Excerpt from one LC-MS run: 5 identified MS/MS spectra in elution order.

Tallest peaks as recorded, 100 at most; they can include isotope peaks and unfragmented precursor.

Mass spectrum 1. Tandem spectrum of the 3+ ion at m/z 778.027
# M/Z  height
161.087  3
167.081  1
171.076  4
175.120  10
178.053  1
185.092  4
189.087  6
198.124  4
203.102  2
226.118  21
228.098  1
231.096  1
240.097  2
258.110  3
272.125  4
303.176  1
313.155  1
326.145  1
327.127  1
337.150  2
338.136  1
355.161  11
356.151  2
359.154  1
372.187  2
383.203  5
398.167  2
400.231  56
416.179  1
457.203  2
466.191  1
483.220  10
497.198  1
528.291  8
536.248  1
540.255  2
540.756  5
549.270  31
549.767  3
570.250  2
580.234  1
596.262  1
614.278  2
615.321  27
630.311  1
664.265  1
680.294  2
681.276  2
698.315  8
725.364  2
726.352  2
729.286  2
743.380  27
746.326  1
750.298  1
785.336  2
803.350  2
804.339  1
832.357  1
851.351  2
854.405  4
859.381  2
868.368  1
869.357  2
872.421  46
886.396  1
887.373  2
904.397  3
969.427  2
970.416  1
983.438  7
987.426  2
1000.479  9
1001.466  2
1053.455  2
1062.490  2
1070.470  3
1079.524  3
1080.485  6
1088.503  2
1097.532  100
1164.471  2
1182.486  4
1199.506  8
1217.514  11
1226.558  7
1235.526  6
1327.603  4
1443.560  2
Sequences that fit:
1. TSTSGPTNGTTTEPQEQSQPQR, probability 0.99
Theoretical neutral mass: 2331.0575 Da
Backbone bonds with an ion: 15 of 21
Annotation: 171.08 b2-H2O, 175.12 y1, 185.09 int. TT-H2O, 189.09 b2, 198.12 int. PQ-CO, 203.10 int. TT, 226.12 int. PQ, 231.10 int. TE, 240.10 int. QE-H2O, 258.11 int. QE, 272.13 b3-H2O, 303.18 y2, 337.15 int. EPQ-H2O, 355.16 int. EPQ, 359.15 b4-H2O, 372.19 y6++, 383.20 y3-NH3, 400.23 y3, 416.18 b5-H2O, 483.22 int. PQEQ, 528.29 y4, 540.76 y9-NH3++, 549.27 y9++, 549.77 y9++ M+1, 570.25 int. PQEQS, 614.28 b7-H2O, 615.32 y5, 698.32 int. PQEQSQ, 725.36 y6-H2O, 726.35 y6-NH3, 743.38 y6, 746.33 b8, 785.34 b9-H2O, 803.35 b9, 854.41 y7-H2O, 872.42 y7, 886.40 b10-H2O, 887.37 b10-NH3, 904.40 b10, 983.44 y8-NH3, 987.43 b11-H2O, 1000.48 y8, 1079.52 y9-H2O, 1097.53 y9, 1217.51 b13-H2O, 1226.56 y10, 1235.53 b13, 1327.60 y11

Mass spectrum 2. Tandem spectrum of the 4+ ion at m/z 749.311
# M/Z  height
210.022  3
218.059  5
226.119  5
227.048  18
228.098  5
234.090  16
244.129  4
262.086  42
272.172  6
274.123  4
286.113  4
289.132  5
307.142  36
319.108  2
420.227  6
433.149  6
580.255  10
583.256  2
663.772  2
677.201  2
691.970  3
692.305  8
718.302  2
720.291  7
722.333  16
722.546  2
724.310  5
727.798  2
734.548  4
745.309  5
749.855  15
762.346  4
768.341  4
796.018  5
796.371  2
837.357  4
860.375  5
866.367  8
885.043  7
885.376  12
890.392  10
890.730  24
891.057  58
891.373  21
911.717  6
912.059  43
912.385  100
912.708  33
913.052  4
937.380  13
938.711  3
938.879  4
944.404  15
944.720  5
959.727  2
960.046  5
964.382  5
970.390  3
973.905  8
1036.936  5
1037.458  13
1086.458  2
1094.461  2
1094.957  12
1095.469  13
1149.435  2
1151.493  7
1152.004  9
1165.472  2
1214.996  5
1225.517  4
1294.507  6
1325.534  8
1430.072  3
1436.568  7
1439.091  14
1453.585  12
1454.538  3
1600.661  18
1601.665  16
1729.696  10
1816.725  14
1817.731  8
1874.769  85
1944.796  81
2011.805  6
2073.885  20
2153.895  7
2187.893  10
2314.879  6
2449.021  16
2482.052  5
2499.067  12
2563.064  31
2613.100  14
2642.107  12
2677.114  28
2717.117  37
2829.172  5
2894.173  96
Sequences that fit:
1. TC[Carbamidomethyl]GNNM[Oxidation]LDKAGSEFQC[Carbamidomethyl]GRDDAAC[Carbamidomethyl]LC[Carbamidomethyl]K, probability 0.99
Theoretical neutral mass: 2993.2194 Da
Backbone bonds with an ion: 18 of 25
Annotation: 234.09 a2, 262.09 b2, 286.11 int. GNN, 289.13 y2-H2O, 307.14 y2, 319.11 b3, 420.23 y3, 433.15 b4, 580.26 y4, 583.26 y10++, 677.20 b6-NH3, 718.30 y12-H2O++, 722.33 y6, 837.36 y7, 911.72 y24+++, 937.38 y16++, 964.38 y17-NH3++, 1036.94 y18++, 1094.46 y19++, 1325.53 y11, 1436.57 y12-NH3, 1453.59 y12, 1600.66 y13, 1601.67 y13 M+1, 1729.70 y14, 1816.73 y15, 1817.73 y15 M+1, 1944.80 y17, 2187.89 y19, 2829.17 y25-CH4SO

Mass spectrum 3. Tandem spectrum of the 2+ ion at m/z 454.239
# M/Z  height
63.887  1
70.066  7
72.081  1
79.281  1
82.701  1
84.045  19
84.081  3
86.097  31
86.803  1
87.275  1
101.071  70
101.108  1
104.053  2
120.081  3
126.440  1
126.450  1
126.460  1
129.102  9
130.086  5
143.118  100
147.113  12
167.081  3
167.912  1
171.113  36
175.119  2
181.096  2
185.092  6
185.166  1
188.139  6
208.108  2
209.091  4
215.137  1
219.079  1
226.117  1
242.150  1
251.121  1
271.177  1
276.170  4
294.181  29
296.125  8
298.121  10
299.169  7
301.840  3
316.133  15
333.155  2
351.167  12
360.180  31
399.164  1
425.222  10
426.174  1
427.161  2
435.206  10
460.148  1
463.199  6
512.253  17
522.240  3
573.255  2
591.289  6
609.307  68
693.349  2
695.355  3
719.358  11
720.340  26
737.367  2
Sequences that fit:
1. GLQPSMFK, probability 0.99
Theoretical neutral mass: 906.4633 Da
Backbone bonds with an ion: 6 of 7
Annotation: 70.07 imm. P, 84.05 imm. Q-NH3, 84.08 imm. K-NH3, 86.10 imm. L/I, 101.07 imm. Q, 101.11 imm. K, 104.05 imm. M, 120.08 imm. F, 129.10 y1-H2O, 130.09 y1-NH3, 143.12 a2, 147.11 y1, 167.08 int. PS-H2O, 171.11 b2, 185.09 int. PS, 219.08 int. SM, 226.12 int. QP, 242.15 int. LQ, 271.18 a3, 276.17 y2-H2O, 294.18 y2, 298.12 int. PSM-H2O, 299.17 b3, 316.13 int. PSM, 360.18 y6-H2O++, 425.22 y3, 463.20 int. PSMF, 512.25 y4, 609.31 y5, 719.36 y6-H2O, 720.34 y6-NH3, 737.37 y6

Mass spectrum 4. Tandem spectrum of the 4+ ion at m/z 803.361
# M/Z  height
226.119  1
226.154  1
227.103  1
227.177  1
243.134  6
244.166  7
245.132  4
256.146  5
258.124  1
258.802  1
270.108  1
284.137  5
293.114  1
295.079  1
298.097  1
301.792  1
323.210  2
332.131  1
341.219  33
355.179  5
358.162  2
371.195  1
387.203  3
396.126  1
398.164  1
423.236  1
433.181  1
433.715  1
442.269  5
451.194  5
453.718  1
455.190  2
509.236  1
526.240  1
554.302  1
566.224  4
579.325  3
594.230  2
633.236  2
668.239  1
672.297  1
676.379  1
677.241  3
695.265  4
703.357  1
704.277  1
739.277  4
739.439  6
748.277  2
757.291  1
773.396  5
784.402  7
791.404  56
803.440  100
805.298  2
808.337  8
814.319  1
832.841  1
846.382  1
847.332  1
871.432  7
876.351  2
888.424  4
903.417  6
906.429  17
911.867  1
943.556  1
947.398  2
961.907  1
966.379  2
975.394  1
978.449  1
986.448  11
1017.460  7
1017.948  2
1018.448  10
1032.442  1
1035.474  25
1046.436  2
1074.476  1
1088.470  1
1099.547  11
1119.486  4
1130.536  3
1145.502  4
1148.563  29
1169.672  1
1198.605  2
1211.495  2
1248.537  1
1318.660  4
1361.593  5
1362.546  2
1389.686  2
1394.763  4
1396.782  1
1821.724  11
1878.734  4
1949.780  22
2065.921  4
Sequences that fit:
1. APWSM[Oxidation]DDNLVHC[Carbamidomethyl]SYEAGILEDPDHTPPK, probability 0.99
Theoretical neutral mass: 3209.4070 Da
Backbone bonds with an ion: 15 of 27
Annotation: 226.15 y2-H2O, 227.18 int. IL, 243.13 int. LE, 244.17 y2, 256.15 int. PW-CO, 284.14 int. PW, 293.11 int. YE, 298.10 int. HC[Carbamidomethyl], 323.21 y3-H2O, 341.22 y3, 355.18 b3, 358.16 int. LED, 371.20 int. EAGI, 387.20 y7-H2O++, 442.27 y4, 451.19 int. PDHT, 453.72 y8++, 509.24 y9-H2O++, 579.33 y5, 633.24 int. PWSM[Oxidation]D, 704.28 b6, 773.40 y7-H2O, 791.40 y7, 888.42 y8-H2O, 906.43 y8, 966.38 b17-H2O++, 975.39 b17++, 1017.46 y9-H2O, 1018.45 y9-NH3, 1035.47 y9, 1046.44 b9, 1074.48 y19-NH3++, 1088.47 b19++, 1130.54 y10-H2O, 1145.50 b10, 1148.56 y10, 1318.66 y12, 1389.69 y13, 1821.72 b15, 1949.78 b17, 2065.92 y18

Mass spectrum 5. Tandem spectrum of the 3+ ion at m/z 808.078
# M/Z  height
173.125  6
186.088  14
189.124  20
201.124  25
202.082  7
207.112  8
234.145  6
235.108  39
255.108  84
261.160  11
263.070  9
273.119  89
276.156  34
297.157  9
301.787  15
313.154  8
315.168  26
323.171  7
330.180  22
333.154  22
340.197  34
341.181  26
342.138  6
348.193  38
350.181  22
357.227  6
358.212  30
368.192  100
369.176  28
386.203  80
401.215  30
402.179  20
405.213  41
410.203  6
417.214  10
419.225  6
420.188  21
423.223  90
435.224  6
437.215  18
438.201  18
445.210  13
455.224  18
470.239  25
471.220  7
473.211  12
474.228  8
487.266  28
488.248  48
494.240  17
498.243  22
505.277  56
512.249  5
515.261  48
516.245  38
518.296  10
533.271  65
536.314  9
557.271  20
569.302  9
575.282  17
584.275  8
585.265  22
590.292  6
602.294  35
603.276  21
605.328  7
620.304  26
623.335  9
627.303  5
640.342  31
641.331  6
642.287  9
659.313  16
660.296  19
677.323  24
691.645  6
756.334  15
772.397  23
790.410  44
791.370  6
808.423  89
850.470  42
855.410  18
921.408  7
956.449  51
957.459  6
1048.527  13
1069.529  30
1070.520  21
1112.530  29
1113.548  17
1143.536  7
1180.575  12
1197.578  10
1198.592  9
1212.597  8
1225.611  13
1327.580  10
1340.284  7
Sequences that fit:
1. TVRPDAPIM[Oxidation]DLQLTVEETYSK, probability 0.99
Theoretical neutral mass: 2421.2097 Da
Backbone bonds with an ion: 14 of 20
Annotation: 173.13 a2, 201.12 b2, 234.15 y2, 276.16 b5-H2O++, 340.20 b3-NH3, 357.23 b3, 498.24 y4, 569.30 b5, 590.29 y10-H2O++, 627.30 y5, 640.34 b6, 756.33 y6, 850.47 b8, 855.41 y7, 956.45 y8, 957.46 y8 M+1, 1069.53 y9, 1112.53 b10, 1180.58 y10-NH3, 1197.58 y10, 1198.59 y10 M+1, 1225.61 b11

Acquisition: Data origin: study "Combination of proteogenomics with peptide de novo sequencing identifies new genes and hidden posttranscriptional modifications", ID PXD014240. The sample was obtained from Sordaria macrospora. Sample details: strain: R19027 (wild type); genotype: wild type; genome: PRJNA391581; material: mycelium; time: 7 days; medium: BMM liquid medium; method: trypsin digestion, pH 8. Proteolysis: trypsin.